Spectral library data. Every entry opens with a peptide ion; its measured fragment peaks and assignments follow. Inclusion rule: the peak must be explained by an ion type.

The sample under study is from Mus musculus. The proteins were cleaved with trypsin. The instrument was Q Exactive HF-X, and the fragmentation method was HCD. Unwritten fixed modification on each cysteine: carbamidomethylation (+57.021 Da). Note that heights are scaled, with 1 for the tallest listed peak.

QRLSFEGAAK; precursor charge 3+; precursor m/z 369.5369
101.0717=0.06 a1
102.0555=0.21 immonium E
112.0870=0.03 immonium R-17
120.0811=1.00 immonium F
129.0662=0.05 int(GA)
129.1025=0.45 y1-18
130.0866=0.11 y1-17
147.1130=0.26 y1
200.1390=0.05 y2-18
218.1502=0.20 y2
234.1400=0.05 b4-18(2+)
240.0980=0.06 int(EGA-18)
258.1086=0.04 int(EGA)
268.1389=0.07 b2-17
277.1195=0.03 int(FE)
285.1676=0.06 b2
289.1887=0.06 y3
346.2083=0.38 y4
363.5340=0.03 parent-18(3+)
363.8683=0.04 parent-18(3+) iso1
364.1999=0.04 parent-18(3+) iso2
381.2243=0.03 b3-17
398.2509=0.04 b3
467.2728=0.09 b4-18
468.2578=0.15 b4-17
475.2511=0.16 y5
485.2834=0.24 b4
604.3580=0.07 a5
615.3230=0.07 b5-17
622.3249=0.03 y6
632.3520=0.14 b5
Certainty: very strong, 99%

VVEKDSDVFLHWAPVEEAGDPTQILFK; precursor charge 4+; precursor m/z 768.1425
101.0715=0.17 immonium Q
102.0555=0.60 immonium E
110.0716=0.20 immonium H
120.0811=0.38 immonium F
129.1024=0.30 y1-18
130.0870=0.14 y1-17
147.1131=0.25 y1
159.0923=0.12 immonium W
171.1495=0.19 a2
197.1295=0.14 int(PV)
199.1456=0.13 b2
199.1818=0.10 int(IL-28)
227.1770=0.12 int(IL)
244.0947=0.14 int(AGD)
259.0922=0.21 int(EE)
294.1810=0.21 y2
326.1715=0.17 int(PVE)
327.1700=0.12 int(PTQ)
407.2686=0.14 y3
423.7589=0.71 y7(2+)
440.2547=0.12 int(PTQI)
635.3358=0.12 b11(2+)
728.3698=0.18 b12(2+)
749.4606=0.15 y6
763.3943=0.12 y14-18(2+)
763.8861=0.73 b13(2+)
812.4109=0.16 b14(2+)
846.5109=1.00 y7
861.9470=0.43 b15(2+)
862.4481=0.54 b15(2+) iso1
926.4699=0.50 b16(2+)
961.5276=0.18 y8
990.9905=0.26 b17(2+)
991.4927=0.48 b17(2+) iso1
1018.5591=0.48 y9
1089.5945=0.13 y10
1090.5674=0.11 y19-18(2+)
1526.7772=0.14 b13
Certainty: very strong, 99%

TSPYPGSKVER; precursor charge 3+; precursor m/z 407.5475
102.0557=0.30 immonium E
136.0755=0.32 immonium Y
161.0920=0.45 a2
175.1191=0.38 y1
189.0868=0.22 b2
258.1447=0.08 a3
344.8535=0.10 y9(3+)
386.7198=1.00 y7(2+)
468.2466=0.13 y8(2+)
516.7761=0.10 y9(2+)
675.3772=0.14 y6
772.4316=0.58 y7
Certainty: very strong, 99%